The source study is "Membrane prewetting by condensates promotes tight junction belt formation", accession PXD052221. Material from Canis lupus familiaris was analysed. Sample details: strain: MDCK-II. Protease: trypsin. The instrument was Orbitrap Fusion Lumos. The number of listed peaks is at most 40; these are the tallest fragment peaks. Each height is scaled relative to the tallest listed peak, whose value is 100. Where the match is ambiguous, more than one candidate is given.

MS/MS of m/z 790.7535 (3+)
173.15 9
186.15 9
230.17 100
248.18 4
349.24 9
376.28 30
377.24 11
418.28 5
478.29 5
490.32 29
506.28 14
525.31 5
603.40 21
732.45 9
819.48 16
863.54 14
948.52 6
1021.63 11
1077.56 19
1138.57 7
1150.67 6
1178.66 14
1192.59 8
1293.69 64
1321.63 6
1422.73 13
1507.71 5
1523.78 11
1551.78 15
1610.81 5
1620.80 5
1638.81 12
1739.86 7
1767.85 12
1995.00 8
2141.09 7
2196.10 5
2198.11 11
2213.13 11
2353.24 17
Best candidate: [TMT6plex]-FEK[TMT6plex]WEDEESELNK[TMT6plex]
Probability: 99%
Competing matches: nothing close
Elemental formula: C98[13C]12H167N20[15N]3O34
Share of listed intensity explained: 82%
Bonds covered: 12 of 12
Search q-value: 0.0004
Protein: Cysteine--tRNA ligase, cytoplasmic (CARS1, A0A8C0PGU1)
Location: 563-575
Species: Canis lupus
Observed mass: 2369.239 Da
Order not shown by the fragments: none
Interpreted peaks:
mz,ion
230.17,cleaved tag
349.24,a1
376.28,y1
377.24,b1
478.29,a2
490.32,y2
506.28,b2
525.31,b4^2+
603.40,y3
732.45,y4
819.48,y5
863.54,b3
948.52,y6
1077.56,y7
1150.67,a5
1178.66,b5
1192.59,y8
1293.69,b6
1321.63,y9
1422.73,b7
1507.71,y10
1523.78,a8
1551.78,b8
1610.81,a9
1620.80,b9-H2O
1638.81,b9
1739.86,a10
1767.85,b10